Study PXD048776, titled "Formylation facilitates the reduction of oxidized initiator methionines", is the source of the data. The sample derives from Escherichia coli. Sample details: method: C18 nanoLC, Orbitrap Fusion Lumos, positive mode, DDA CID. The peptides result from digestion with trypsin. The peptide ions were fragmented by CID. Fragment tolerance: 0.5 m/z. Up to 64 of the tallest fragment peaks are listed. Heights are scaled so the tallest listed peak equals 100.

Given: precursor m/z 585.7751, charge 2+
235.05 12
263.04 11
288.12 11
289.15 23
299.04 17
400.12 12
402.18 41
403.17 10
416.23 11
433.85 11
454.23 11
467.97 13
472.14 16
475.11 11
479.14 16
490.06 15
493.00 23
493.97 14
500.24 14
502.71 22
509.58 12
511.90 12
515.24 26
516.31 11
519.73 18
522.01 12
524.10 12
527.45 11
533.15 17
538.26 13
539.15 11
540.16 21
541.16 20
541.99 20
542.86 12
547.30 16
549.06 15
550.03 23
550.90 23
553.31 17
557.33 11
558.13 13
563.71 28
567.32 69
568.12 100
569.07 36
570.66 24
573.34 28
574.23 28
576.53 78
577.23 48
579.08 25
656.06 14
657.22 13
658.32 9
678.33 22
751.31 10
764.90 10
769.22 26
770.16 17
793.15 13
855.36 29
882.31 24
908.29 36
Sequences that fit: {"N[Deamidated]FDDYILGGR": 0.98}
Modified residues: deamidation on N1; Molecular formula: C52H75N13O18; Backbone bonds with an ion: 5 of 9; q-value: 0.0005; Protein match: Sodium/proline symporter (putP, P07117); Observed mass: 1169.536 Da; Order not shown by the fragments: N1-F2, G8-R10
What each peak is:
precursor-H2O(2+) 576.53
y4 402.18
y8 908.29
b6 769.22
y5 515.24
b7 882.31
b4 493.00
y3 289.15
y6 678.33
b6+i 770.16
b5 656.06
a2 235.05
b2 263.04
y5+i 516.31
b4-H2O 475.11
y4+i 403.17